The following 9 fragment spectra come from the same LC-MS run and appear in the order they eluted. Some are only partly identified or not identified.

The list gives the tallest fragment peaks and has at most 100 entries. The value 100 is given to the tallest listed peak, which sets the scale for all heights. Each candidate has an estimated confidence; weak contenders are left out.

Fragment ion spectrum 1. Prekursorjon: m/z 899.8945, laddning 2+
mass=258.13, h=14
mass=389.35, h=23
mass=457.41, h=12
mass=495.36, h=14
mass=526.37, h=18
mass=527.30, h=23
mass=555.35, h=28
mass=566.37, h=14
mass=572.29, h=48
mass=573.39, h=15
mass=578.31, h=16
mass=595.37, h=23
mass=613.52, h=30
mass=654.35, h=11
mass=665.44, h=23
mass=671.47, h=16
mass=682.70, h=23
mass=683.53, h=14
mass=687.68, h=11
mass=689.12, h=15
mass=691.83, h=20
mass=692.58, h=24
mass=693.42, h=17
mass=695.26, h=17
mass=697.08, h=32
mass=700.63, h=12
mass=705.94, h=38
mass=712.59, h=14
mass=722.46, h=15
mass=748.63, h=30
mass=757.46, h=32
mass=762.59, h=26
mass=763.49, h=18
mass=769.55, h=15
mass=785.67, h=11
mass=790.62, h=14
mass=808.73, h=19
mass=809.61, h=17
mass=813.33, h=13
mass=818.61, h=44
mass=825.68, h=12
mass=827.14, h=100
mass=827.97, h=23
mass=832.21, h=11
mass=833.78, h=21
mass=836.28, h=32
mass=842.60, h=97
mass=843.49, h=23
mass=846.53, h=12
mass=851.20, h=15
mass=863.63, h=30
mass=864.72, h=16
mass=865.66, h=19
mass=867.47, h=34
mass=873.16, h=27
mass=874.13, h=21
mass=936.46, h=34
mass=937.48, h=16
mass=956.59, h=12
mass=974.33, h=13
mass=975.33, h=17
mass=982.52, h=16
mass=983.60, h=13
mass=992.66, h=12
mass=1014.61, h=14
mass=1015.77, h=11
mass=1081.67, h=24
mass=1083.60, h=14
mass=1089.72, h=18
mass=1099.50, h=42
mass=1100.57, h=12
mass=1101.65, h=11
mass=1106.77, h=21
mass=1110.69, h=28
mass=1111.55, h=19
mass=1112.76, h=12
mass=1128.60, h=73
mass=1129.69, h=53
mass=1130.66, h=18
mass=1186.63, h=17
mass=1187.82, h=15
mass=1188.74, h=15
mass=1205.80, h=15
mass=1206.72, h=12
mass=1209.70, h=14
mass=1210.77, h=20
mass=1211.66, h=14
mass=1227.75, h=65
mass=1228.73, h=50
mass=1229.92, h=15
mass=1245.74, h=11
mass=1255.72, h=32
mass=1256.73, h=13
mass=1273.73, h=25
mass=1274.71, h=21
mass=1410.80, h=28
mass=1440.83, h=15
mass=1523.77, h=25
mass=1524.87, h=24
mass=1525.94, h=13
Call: DNENVVNEYSSHLEK plus a sodium ion in place of a proton (+21.982 Da), site not determined
Posterior probability: 90%
Precursor neutral mass: 1797.774 Da
Interpreted peaks: 389.35 [y3], 526.37 [y4], 613.52 [y5], 700.63 [y6], 863.63 [y7], 1014.61 [y8], 1128.60 [y9], 1227.75 [y10], 1440.83 [y12], 842.60 [y14++], 572.29 [b5], 671.47 [b6], 936.46 [b8], 1099.50 [b9], 1186.63 [b10], 1273.73 [b11], 1410.80 [b12], 705.94 [b12++], 1523.77 [b13], 827.14 [b14++], 846.53 [y7-NH3], 1209.70 [y10-H2O], 555.35 [b5-NH3], 654.35 [b6-NH3], 785.67 [y13++ or b7], 573.39 [b5 iso1], 864.72 [y7 iso1], 937.48 [b8 iso1], 1015.77 [y8 iso1], 1100.57 [b9 iso1], 1129.69 [y9 iso1], 1187.82 [b10 iso1], 1228.73 [y10 iso1], 1274.71 [b11 iso1], 1524.87 [b13 iso1]

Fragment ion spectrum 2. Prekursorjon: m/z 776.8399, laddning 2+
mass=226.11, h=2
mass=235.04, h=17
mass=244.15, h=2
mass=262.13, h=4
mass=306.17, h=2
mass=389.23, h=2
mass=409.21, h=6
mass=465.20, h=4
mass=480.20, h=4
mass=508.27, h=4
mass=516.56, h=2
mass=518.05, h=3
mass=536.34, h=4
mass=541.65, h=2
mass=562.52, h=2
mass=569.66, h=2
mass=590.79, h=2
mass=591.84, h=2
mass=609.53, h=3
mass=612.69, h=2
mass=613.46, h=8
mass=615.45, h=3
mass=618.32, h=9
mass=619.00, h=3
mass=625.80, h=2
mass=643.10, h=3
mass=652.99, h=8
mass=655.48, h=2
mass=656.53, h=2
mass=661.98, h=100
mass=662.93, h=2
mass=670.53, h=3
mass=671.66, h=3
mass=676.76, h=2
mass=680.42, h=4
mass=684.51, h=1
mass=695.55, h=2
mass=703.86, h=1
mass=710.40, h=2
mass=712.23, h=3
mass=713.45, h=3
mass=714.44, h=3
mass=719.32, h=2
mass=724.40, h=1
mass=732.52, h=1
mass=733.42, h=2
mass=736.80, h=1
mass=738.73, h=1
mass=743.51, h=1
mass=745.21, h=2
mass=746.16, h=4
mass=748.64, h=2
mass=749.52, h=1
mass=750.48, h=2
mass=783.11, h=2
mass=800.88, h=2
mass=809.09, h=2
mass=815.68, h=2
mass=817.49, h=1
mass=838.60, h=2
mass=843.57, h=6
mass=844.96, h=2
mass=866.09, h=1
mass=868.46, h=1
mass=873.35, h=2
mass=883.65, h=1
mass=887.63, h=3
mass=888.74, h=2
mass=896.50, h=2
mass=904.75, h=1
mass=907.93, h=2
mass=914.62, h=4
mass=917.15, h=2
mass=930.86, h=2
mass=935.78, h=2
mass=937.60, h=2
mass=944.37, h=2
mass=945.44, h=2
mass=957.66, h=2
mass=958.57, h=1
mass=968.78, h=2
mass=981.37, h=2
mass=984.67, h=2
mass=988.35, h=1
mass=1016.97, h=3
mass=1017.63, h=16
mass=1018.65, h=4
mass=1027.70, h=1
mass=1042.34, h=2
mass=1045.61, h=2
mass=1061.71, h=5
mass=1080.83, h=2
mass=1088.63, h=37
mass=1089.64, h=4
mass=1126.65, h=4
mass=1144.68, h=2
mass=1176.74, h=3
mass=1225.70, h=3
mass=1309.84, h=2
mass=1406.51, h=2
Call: DDPHAC(+71.04)YATVFDK
Posterior probability: 75%
Precursor neutral mass: 1551.665 Da
Interpreted peaks: 262.13 [y2], 409.21 [y3], 609.53 [y5], 680.42 [y6], 843.57 [y7], 1017.63 [y8], 1088.63 [y9], 1225.70 [y10], 613.46 [y10++], 661.98 [y11++], 465.20 [b4], 536.34 [b5], 944.37 [b8], 1144.68 [b10], 1406.51 [b12], 652.99 [y11-H2O++], 1126.65 [b10-H2O], 945.44 [b8 iso1], 1018.65 [y8 iso1], 1089.64 [y9 iso1]

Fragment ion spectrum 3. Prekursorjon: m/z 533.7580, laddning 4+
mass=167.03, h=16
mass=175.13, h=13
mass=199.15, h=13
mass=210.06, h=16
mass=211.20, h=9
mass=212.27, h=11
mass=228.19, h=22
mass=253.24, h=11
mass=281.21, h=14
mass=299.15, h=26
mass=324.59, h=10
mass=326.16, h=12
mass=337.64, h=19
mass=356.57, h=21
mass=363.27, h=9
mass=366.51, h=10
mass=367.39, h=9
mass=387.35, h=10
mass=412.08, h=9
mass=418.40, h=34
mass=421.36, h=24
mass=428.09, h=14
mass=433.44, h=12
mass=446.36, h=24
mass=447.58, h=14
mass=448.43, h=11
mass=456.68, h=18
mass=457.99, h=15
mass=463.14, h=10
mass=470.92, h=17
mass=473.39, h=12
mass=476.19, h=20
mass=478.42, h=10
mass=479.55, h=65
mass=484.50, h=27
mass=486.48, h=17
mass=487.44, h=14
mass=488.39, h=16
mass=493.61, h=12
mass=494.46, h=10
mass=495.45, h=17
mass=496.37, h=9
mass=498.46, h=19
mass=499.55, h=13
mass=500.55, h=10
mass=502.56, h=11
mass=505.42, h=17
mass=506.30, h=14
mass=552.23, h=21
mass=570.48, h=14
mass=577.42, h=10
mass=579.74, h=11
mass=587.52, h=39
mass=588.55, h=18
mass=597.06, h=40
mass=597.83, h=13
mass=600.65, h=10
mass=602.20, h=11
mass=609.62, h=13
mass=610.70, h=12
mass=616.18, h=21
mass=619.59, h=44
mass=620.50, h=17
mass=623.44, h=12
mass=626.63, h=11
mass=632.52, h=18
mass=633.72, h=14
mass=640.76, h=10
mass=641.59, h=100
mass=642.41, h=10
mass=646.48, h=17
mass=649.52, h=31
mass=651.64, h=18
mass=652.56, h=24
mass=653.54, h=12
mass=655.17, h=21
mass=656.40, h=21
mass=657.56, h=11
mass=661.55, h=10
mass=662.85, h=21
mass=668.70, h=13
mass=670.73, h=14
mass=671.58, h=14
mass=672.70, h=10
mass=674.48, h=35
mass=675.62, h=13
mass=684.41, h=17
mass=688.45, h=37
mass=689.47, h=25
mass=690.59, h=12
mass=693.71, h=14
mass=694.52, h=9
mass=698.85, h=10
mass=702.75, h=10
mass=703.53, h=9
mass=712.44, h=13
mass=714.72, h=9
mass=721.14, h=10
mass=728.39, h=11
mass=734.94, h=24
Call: M(+15.99)KGLIDEVNQDFTGRINK and a calcium ion in place of two protons (+37.947 Da), position not fixed by the fragments
Posterior probability: 90%
Precursor neutral mass: 2131.003 Da
Interpreted peaks: 587.52 [y5], 688.45 [y6], 597.06 [y10++], 446.36 [b4], 674.48 [b6], 649.52 [b11++], 418.40 [y7++ or a4], 588.55 [y5 iso1], 675.62 [b6 iso1]

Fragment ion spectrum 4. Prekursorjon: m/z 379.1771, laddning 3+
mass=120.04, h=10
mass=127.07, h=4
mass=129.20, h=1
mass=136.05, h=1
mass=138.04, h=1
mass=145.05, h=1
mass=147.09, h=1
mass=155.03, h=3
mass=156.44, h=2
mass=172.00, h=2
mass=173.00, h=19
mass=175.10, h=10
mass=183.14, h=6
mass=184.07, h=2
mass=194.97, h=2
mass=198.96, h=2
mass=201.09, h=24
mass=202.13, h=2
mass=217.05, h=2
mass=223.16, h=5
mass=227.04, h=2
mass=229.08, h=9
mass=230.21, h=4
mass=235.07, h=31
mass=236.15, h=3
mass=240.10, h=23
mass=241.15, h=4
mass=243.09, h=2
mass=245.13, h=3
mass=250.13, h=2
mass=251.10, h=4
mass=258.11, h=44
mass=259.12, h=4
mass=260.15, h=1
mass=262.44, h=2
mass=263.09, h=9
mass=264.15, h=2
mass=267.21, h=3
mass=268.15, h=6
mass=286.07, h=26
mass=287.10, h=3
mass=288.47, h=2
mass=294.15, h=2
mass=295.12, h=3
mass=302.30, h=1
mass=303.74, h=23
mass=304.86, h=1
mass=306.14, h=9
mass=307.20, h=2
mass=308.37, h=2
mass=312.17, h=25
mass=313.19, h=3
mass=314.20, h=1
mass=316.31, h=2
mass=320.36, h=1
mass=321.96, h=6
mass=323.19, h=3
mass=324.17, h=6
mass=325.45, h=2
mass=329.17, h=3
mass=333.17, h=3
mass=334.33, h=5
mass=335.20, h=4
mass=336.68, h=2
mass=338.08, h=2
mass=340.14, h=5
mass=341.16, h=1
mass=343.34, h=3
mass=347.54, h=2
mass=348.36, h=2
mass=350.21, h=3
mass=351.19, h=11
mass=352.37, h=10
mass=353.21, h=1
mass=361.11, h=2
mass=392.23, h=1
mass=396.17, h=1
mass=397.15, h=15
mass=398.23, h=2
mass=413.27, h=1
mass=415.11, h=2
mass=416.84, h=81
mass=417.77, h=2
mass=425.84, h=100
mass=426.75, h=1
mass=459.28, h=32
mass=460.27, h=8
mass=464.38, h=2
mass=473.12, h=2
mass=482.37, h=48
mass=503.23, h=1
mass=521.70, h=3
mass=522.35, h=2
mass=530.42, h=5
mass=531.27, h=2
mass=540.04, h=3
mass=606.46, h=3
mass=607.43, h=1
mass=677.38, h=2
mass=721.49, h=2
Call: GN(+0.98)LEDFFHR
Posterior probability: 98%
Precursor error: +0.0 ppm
Precursor neutral mass: 1134.509 Da
Interpreted peaks: 175.10 [y1], 312.17 [y2], 459.28 [y3], 303.74 [y4++], 361.11 [y5++], 425.84 [y6++], 482.37 [y7++], 173.00 [b2], 286.07 [b3], 415.11 [b4], 294.15 [y2-H2O], 416.84 [y6-H2O++], 155.03 [b2-H2O], 268.15 [b3-H2O], 397.15 [b4-H2O], 258.11 [a3], 120.04 [imm. F], 398.23 [b4-H2O iso1], 460.27 [y3 iso1]

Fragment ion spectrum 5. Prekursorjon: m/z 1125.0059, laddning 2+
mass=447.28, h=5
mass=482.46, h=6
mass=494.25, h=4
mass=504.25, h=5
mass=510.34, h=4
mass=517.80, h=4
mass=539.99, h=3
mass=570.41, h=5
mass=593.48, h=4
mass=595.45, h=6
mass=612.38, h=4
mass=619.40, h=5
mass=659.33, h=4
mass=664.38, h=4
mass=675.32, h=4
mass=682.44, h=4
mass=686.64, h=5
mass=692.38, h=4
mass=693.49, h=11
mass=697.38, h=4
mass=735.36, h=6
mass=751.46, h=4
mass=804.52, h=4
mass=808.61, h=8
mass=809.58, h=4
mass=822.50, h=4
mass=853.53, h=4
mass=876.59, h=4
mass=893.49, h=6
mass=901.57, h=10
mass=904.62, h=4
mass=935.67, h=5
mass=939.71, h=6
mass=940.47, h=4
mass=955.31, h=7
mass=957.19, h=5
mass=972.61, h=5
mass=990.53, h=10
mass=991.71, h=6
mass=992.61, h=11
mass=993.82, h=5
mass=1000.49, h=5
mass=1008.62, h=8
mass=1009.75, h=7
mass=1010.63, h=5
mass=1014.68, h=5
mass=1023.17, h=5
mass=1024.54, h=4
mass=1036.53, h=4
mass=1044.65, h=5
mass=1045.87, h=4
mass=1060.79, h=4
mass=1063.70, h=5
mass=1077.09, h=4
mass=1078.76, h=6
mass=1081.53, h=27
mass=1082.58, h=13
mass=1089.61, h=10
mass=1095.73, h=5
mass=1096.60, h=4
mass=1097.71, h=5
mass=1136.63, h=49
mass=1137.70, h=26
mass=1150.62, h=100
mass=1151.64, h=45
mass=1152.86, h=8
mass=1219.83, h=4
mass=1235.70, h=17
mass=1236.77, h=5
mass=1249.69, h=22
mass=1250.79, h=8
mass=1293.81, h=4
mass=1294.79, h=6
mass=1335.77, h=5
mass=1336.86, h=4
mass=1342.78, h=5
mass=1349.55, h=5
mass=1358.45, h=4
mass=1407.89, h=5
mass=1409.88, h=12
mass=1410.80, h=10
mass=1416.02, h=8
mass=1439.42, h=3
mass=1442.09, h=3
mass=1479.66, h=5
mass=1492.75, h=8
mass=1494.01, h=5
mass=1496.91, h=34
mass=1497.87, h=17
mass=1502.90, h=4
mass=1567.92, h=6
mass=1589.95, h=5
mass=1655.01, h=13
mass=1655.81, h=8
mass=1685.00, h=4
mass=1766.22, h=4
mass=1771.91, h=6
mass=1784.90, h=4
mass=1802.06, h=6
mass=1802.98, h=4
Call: unassigned
Precursor neutral mass: 2247.997 Da

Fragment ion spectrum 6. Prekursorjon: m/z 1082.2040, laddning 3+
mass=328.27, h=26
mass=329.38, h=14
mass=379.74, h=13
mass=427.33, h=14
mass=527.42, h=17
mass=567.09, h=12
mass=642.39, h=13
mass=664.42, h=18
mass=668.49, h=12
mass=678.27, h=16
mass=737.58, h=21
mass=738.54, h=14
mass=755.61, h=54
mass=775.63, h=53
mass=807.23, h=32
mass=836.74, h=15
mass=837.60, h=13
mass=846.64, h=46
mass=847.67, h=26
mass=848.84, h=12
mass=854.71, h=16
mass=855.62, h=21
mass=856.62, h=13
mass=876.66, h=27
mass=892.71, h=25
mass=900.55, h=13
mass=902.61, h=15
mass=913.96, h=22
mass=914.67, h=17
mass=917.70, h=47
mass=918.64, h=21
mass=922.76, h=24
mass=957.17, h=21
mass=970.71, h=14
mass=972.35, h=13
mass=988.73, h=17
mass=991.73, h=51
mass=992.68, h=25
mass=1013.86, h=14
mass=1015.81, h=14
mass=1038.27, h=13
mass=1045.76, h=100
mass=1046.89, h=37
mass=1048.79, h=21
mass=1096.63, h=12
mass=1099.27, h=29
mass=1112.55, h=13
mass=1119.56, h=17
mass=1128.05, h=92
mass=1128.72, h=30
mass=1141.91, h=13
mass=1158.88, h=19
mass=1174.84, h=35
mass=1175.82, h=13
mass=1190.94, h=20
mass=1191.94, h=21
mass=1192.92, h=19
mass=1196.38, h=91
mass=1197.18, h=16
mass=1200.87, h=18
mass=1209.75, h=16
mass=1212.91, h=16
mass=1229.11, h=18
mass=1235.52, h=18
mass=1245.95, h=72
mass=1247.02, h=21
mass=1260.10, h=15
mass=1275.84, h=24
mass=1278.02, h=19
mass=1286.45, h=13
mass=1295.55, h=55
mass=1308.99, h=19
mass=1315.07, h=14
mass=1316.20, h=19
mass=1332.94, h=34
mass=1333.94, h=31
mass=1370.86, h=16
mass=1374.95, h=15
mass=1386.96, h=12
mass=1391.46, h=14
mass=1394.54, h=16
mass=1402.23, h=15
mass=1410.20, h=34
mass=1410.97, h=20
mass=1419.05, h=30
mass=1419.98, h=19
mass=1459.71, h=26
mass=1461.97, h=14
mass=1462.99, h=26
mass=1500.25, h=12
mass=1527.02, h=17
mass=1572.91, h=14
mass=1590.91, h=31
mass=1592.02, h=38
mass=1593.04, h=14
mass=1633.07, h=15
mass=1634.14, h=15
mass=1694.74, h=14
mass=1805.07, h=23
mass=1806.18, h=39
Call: none found
Precursor neutral mass: 3243.590 Da

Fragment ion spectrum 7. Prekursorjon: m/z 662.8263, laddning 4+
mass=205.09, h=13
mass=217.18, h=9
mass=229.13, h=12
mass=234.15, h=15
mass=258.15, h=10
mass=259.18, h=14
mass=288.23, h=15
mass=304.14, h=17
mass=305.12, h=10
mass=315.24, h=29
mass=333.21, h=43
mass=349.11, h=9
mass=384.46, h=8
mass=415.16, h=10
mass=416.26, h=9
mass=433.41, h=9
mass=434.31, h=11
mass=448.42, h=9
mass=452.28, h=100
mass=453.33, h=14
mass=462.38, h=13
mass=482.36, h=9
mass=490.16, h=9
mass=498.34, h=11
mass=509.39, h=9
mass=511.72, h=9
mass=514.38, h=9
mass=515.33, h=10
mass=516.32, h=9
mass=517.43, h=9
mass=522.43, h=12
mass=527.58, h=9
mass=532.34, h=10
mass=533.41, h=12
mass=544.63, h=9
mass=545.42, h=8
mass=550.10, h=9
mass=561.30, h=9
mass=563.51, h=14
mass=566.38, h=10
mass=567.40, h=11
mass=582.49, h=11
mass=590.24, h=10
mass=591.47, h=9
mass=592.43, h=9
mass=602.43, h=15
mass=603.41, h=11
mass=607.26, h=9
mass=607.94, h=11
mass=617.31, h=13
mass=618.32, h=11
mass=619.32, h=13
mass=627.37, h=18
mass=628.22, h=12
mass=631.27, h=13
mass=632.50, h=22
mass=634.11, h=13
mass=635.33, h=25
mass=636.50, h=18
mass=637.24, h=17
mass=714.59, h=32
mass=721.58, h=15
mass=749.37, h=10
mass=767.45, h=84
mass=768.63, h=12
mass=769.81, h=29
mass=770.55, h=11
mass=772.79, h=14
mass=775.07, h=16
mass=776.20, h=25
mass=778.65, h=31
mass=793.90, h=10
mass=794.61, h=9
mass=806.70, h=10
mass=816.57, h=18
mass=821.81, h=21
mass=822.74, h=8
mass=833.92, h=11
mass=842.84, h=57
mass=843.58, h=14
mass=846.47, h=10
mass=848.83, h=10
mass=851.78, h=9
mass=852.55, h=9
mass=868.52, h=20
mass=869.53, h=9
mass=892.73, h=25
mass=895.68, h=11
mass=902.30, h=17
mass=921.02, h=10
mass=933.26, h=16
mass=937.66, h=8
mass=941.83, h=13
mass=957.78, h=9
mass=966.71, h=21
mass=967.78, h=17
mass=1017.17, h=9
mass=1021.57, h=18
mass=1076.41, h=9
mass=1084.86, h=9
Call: GKFPDATETDLQELVAKLSDFASK, carrying a potassium ion in place of a proton (+37.956 Da) at an undetermined site
Posterior probability: 90%
Precursor neutral mass: 2647.276 Da
Interpreted peaks: 234.15 [y2], 452.28 [y4], 567.40 [y5], 767.45 [y7], 895.68 [y8], 775.07 [y14++], 1017.17 [y18++], 333.21 [b3], 846.47 [b8], 315.24 [b3-H2O], 966.71 [y9 or y17++], 453.33 [y4 iso1], 768.63 [y7 iso1]

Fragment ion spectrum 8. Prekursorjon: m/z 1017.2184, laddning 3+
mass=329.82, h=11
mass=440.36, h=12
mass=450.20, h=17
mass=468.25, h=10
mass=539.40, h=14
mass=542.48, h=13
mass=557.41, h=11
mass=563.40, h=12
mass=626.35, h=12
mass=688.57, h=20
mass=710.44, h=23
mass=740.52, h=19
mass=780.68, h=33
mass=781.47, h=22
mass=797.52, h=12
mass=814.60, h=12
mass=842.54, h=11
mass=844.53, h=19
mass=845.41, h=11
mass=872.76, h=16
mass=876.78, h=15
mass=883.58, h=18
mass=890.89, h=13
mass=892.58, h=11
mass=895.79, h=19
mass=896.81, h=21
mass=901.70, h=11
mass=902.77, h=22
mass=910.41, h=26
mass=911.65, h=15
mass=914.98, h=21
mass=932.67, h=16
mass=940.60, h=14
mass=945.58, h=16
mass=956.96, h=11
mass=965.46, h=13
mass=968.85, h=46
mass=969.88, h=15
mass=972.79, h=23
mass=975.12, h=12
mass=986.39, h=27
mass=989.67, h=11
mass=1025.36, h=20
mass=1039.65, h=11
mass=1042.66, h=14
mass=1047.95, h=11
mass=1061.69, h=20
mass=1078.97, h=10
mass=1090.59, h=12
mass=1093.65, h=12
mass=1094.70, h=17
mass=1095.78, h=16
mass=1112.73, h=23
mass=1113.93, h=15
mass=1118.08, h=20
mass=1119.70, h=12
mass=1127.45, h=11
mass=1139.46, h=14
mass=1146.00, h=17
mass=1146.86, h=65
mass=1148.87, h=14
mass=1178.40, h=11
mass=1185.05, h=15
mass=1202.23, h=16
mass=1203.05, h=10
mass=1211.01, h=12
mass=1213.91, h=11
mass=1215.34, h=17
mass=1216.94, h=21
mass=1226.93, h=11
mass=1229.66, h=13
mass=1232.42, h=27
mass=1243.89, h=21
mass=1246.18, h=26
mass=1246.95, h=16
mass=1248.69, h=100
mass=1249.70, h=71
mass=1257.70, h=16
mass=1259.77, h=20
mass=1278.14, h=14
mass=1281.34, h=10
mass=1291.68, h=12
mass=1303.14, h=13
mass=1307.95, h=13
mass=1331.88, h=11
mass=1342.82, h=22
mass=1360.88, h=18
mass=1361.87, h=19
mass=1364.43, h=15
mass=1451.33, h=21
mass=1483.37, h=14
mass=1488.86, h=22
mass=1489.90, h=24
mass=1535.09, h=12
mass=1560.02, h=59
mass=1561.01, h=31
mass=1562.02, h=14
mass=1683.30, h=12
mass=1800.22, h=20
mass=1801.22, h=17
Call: DSLQLSLGNALFTKPTLPIQ(+0.98)EAFLGAM(+15.99)R at M+1
Posterior probability: 55%
Alternatives: DSLQLSLGNALFTKPTLPIQEAFLGAM(+15.99)R at M+2 (prob. 30%)
From protein: Serpin domain-containing protein (JEQ12_008021, A0A6P3EIG5)
Residues: 119-146
Precursor neutral mass: 3048.633 Da (M+1 peak)
Interpreted peaks (best match): 450.20 [y4], 563.40 [y5], 710.44 [y6], 910.41 [y8], 1039.65 [y9], 1249.70 [y11], 780.68 [y14++], 895.79 [y16++], 968.85 [y17++], 1118.08 [y20++], 1146.86 [y21++], 557.41 [b5], 814.60 [b8], 1112.73 [b11], 1259.77 [b12], 1360.88 [b13], 1488.86 [b14], 1243.89 [b23++], 1364.43 [b26++], 539.40 [b5-H2O], 626.35 [b6-H2O], 1113.93 [b11 iso1], 1361.87 [b13 iso1], 1489.90 [b14 iso1]

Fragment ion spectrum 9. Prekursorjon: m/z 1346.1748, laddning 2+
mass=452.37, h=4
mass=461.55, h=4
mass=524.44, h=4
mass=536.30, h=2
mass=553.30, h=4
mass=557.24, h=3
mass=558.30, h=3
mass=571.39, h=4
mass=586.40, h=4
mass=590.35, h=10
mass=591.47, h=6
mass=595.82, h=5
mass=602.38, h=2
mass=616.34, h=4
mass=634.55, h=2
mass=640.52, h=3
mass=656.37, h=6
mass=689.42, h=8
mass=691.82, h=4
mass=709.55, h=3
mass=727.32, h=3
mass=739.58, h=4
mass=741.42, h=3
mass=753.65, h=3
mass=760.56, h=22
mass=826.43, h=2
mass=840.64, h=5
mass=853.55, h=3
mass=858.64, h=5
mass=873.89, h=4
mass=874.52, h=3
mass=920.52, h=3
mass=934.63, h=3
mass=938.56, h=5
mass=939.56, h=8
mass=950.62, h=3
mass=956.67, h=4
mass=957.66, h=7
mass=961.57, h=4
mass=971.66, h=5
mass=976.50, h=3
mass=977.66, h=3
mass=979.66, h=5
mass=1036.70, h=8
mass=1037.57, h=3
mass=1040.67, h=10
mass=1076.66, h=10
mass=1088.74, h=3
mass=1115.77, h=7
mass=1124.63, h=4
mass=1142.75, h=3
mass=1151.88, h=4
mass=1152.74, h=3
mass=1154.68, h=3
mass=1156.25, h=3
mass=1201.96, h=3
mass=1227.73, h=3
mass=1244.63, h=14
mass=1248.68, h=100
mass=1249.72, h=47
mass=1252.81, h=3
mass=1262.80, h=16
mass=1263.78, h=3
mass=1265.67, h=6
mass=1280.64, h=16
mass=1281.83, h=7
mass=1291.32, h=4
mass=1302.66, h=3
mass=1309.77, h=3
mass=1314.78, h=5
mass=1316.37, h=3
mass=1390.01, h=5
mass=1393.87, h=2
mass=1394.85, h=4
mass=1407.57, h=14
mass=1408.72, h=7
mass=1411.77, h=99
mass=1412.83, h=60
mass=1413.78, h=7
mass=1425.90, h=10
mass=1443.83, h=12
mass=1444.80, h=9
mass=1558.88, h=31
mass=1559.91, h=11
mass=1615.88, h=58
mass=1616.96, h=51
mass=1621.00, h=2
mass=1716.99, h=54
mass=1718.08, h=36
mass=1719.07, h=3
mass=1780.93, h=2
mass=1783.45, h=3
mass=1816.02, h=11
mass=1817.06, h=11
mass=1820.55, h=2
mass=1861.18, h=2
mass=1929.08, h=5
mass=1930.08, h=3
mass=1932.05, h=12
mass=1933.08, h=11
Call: STLSVTC(+71.04)LVTGFYPDYIAVEWQK
Posterior probability: 70%
Precursor neutral mass: 2690.335 Da
Interpreted peaks: 590.35 [y4], 689.42 [y5], 760.56 [y6], 1036.70 [y8], 1248.68 [y10], 1411.77 [y11], 1558.88 [y12], 1615.88 [y13], 1716.99 [y14], 1816.02 [y15], 1929.08 [y16], 1076.66 [b10], 1280.64 [b12], 1443.83 [b13], 1932.05 [b17], 1393.87 [y11-H2O], 1394.85 [y11-NH3], 571.39 [b6-H2O], 858.64 [b8-H2O], 957.66 [b9-H2O], 1115.77 [b11-H2O], 1262.80 [b12-H2O], 1425.90 [b13-H2O], 1037.57 [y8 iso1], 1249.72 [y10 iso1], 1263.78 [b12-H2O iso1], 1281.83 [b12 iso1], 1412.83 [y11 iso1], 1444.80 [b13 iso1], 1559.91 [y12 iso1], 1616.96 [y13 iso1], 1718.08 [y14 iso1], 1817.06 [y15 iso1], 1930.08 [y16 iso1], 1933.08 [b17 iso1]

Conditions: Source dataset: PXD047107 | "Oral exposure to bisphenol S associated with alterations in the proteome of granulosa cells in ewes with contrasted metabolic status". Sample: Ovis aries. Recorded for this sample: strain: Ile-de-France; material: granulosa cells from preovulatory follicles; fraction: gel band 2. Protease for the digest: trypsin. MS instrument: LTQ Orbitrap Velos. Fragment masses are of low resolution, good to about 0.5 m/z.